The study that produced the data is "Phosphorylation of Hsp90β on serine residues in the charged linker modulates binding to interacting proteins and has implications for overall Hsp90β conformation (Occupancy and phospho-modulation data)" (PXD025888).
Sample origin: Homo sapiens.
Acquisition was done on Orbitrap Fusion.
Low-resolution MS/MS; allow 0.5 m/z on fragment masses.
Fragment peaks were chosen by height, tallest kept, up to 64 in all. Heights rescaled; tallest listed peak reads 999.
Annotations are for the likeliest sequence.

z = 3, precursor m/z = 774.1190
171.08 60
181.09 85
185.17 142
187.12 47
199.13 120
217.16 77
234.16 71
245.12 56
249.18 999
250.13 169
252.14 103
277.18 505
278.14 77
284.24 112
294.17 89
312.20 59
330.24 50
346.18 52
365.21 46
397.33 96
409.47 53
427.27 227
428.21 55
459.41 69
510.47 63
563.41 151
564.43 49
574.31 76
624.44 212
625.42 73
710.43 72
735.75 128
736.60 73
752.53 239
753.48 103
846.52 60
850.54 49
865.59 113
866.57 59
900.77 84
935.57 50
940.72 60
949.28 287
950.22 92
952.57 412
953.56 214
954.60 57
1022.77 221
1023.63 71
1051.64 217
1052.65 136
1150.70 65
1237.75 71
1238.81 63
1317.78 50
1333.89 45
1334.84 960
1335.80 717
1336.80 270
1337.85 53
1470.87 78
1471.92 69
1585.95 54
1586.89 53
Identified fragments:
a2: 249.18
y12: 1334.84
y12 iso1: 1335.80
b2: 277.18
y8: 952.57
y17 2+: 949.28
y6: 752.53
y18 2+: 1022.77
y9: 1051.64
y8 iso1: 953.56
y5: 624.44
y1: 185.17
y9 iso1: 1052.65
y13 2+: 735.75
y3 2+: 199.13
y7: 865.59
y2: 284.24
y6 iso1: 753.48
y3: 397.33
y16 2+: 900.77
y13: 1470.87
y5 iso1: 625.42
y11: 1237.75
y13 iso1: 1471.92
y10: 1150.70
y4: 510.47
y11 iso1: 1238.81
y7 iso1: 866.57
y14: 1585.95
y14 iso1: 1586.89
y12-NH3: 1317.78
y8-NH3: 935.57
b7: 850.54
Potential peptides: {"YIFPTLDK(+8)PSVVSLQNLIVR(+10)": 0.99}
Mods: a heavy SILAC label on K8 and a heavy SILAC label on R20 | Error: +1.3 ppm | Backbone bonds with an ion: 17 of 19 | Protein's organism: Homo sapiens